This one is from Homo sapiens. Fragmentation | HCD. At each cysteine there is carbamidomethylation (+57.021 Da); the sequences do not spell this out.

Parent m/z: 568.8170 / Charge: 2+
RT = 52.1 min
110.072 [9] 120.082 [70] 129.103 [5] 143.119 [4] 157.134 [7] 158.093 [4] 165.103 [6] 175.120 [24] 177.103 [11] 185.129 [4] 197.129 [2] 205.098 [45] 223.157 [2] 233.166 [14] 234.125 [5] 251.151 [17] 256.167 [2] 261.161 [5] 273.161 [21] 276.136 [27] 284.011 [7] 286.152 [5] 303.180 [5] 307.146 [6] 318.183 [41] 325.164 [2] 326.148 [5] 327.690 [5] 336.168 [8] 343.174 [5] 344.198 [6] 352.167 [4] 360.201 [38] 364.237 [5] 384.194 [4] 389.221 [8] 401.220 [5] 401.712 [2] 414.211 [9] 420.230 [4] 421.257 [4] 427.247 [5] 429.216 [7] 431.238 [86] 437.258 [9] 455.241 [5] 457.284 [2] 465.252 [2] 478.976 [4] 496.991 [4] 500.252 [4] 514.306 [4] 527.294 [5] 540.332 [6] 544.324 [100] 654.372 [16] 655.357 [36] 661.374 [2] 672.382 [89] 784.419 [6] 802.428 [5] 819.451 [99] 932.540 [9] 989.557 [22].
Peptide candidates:
#1 FGLFQLAGQR, very strong, 99%
Mods: none
Chemical formula: C53H81N15O13
Calculated mass: 1135.6138 Da
Mass error: +4.9 ppm
Explained intensity: 79%
Bond coverage: 9 of 9
Source protein: Glomulin (GLMN, Q92990)
Taxon: Homo sapiens
Residues whose order the peaks leave open: none
Peak identities:
110.072 [9] [?] 120.082 [70] [immonium F] 129.103 [5] [?] 143.119 [4] [?] 157.134 [7] [int. LA-CO] 158.093 [4] [y_1-NH3] 165.103 [6] [?] 175.120 [24] [y_1] 177.103 [11] [a_2] 185.129 [4] [int. LA] 197.129 [2] [?] 205.098 [45] [b_2] 223.157 [2] [?] 233.166 [14] [int. LF-CO] 234.125 [5] [?] 251.151 [17] [?] 256.167 [2] [?] 261.161 [5] [int. LF] 273.161 [21] [?] 276.136 [27] [int. FQ] 284.011 [7] [?] 286.152 [5] [y_2-NH3] 303.180 [5] [y_2] 307.146 [6] [?] 318.183 [41] [b_3] 325.164 [2] [?] 326.148 [5] [?] 327.690 [5] [?] 336.168 [8] [?] 343.174 [5] [y_3-NH3] 344.198 [6] [?] 352.167 [4] [?] 360.201 [38] [y_3] 364.237 [5] [?] 384.194 [4] [?] 389.221 [8] [int. LFQ] 401.220 [5] [?] 401.712 [2] [y_7-NH3(2+)] 414.211 [9] [y_4-NH3] 420.230 [4] [?] 421.257 [4] [?] 427.247 [5] [?] 429.216 [7] [?] 431.238 [86] [y_4] 437.258 [9] [a_4] 455.241 [5] [?] 457.284 [2] [?] 465.252 [2] [b_4] 478.976 [4] [?] 496.991 [4] [?] 500.252 [4] [?] 514.306 [4] [?] 527.294 [5] [y_5-NH3] 540.332 [6] [?] 544.324 [100] [y_5] 654.372 [16] [?] 655.357 [36] [y_6-NH3] 661.374 [2] [?] 672.382 [89] [y_6] 784.419 [6] [?] 802.428 [5] [y_7-NH3] 819.451 [99] [y_7] 932.540 [9] [y_8] 989.557 [22] [y_9].